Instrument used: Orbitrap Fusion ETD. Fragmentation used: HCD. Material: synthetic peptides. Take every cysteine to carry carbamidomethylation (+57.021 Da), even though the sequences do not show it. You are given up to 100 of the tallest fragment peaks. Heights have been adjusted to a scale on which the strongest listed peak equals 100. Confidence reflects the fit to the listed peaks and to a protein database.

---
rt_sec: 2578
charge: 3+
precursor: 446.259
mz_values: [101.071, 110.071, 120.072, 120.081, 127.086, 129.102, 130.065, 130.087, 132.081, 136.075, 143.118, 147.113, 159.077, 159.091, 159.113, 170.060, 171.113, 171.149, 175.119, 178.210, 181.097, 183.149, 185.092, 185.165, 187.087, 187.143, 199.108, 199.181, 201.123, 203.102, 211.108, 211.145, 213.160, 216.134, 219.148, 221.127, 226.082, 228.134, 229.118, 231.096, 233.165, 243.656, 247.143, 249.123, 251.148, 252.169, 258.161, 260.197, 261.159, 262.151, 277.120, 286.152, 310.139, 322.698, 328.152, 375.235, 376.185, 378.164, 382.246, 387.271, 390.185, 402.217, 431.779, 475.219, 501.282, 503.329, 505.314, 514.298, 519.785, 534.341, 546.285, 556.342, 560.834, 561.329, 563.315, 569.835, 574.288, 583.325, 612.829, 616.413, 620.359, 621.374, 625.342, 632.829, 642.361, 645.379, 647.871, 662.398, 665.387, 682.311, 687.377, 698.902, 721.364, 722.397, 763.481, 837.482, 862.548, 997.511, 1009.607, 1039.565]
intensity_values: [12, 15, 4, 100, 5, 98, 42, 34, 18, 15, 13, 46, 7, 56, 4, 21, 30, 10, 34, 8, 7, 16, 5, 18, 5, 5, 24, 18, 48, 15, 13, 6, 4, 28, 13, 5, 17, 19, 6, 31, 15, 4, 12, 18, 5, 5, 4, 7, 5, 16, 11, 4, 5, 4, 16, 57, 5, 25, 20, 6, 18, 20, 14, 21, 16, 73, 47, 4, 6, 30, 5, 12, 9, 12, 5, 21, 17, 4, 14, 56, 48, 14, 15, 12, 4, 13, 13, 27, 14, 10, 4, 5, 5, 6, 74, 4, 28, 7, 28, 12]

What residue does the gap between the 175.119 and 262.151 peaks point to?
A residue mass of 87.032, that of serine (S), matches the observed gap of 87.032.

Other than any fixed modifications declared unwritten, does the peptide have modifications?
No, none.

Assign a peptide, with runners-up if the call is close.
{"PTEFVFLKISR": "99%"}

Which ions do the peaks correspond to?
175.119 is y1 | 262.151 is y2 | 375.235 is y3 | 503.329 is y4 | 252.169 is y4^2 | 616.413 is y5 | 763.481 is y6 | 382.246 is y6^2 | 862.548 is y7 | 431.779 is y7^2 | 505.314 is y8^2 | 569.835 is y9^2 | 620.359 is y10^2 | 199.108 is b2 | 328.152 is b3 | 475.219 is b4 | 574.288 is b5 | 243.656 is y4-NH3^2 | 560.834 is y9-H2O^2 | 181.097 is b2-H2O | 310.139 is b3-H2O | 171.113 is a2 | 546.285 is a5 | 201.123 is int IS | 203.102 is int TE-CO | 219.148 is int FV-CO | 231.096 is int TE | 233.165 is int FL-CO | 247.143 is int FV | 249.123 is int EF-CO | 261.159 is int FL | 277.120 is int EF | 376.185 is int EFV | 378.164 is int TEF | 120.081 is imm. F | 561.329 is y9-H2O^2+i

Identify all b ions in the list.
b2, b3, b4 and b5.

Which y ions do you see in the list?
y1, y2, y3, y4, y5, y6, y7, y8, y9 and y10.

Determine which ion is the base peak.
m/z 120.081 is labelled imm. F, which refers to the immonium ion of phenylalanine.